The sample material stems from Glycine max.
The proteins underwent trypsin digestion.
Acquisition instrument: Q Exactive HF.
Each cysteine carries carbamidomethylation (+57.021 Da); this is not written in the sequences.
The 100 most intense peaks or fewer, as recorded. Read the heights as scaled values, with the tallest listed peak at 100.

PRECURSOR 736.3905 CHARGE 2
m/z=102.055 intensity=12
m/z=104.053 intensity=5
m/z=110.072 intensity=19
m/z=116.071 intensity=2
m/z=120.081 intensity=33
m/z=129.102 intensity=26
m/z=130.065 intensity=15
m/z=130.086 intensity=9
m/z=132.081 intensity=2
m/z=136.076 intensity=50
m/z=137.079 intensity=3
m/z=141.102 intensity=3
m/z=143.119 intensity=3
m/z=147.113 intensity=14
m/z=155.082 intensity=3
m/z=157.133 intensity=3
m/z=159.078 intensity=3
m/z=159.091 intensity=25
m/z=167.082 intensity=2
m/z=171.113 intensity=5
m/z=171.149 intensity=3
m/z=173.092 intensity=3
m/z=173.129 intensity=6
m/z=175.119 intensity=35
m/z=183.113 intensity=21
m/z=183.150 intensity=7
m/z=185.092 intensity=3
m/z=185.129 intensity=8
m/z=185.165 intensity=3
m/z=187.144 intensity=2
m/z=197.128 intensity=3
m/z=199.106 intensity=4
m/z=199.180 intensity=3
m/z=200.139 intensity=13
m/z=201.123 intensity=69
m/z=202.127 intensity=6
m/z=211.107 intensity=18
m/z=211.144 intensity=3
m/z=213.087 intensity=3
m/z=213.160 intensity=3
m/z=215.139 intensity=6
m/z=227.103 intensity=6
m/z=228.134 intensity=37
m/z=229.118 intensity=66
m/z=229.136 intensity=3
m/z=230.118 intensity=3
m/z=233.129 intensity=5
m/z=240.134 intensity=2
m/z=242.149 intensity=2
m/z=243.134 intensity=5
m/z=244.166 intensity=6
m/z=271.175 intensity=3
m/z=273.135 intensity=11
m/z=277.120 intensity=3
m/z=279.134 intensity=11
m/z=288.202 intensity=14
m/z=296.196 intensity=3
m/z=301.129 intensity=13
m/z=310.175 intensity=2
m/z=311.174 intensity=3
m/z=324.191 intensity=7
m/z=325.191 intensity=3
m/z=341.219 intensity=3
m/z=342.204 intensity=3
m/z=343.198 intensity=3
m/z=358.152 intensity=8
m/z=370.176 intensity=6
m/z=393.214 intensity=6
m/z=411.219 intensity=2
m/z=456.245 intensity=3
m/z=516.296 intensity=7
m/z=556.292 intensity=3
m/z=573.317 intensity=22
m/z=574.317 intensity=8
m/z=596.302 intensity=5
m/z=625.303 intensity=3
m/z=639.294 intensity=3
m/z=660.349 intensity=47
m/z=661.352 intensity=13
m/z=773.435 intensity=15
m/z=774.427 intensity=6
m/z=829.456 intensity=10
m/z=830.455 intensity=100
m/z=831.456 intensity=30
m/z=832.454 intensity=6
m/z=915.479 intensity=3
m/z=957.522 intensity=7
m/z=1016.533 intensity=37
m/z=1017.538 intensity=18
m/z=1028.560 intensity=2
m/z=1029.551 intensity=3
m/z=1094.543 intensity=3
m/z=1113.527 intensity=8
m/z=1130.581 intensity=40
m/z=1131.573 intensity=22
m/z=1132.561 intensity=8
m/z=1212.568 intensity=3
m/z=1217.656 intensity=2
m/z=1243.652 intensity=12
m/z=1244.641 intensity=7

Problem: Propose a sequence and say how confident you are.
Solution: EVINWGLSGPMLR (0.99)

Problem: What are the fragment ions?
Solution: 175.119 -> y1+ | 288.202 -> y2+ | 516.296 -> y4+ | 573.317 -> y5+ | 660.349 -> y6+ | 773.435 -> y7+ | 830.455 -> y8+ | 1016.533 -> y9+ | 1130.581 -> y10+ | 1243.652 -> y11+ | 229.118 -> b2+ | 342.204 -> b3+ | 456.245 -> b4+ | 271.175 -> y2-NH3+ | 556.292 -> y5-NH3+ | 211.107 -> b2-H2O+ | 324.191 -> b3-H2O+ | 625.303 -> b5-NH3+ | 102.055 -> a1+ | 201.123 -> a2+ | 143.119 -> internal GL-CO | 155.082 -> internal GP | 171.113 -> internal GL | 185.165 -> internal VI-CO | 200.139 -> internal IN-CO | 213.160 -> internal VI | 228.134 -> internal IN | 273.135 -> internal NW-CO | 301.129 -> internal NW | 358.152 -> internal NWG | 104.053 -> immonium M | 159.091 -> immonium W | 202.127 -> a2+ isotope | 229.136 -> internal IN isotope | 325.191 -> b3-H2O+ isotope | 574.317 -> y5+ isotope | 661.352 -> y6+ isotope | 831.456 -> y8+ isotope | 832.454 -> y8+ 2nd isotope | 1017.538 -> y9+ isotope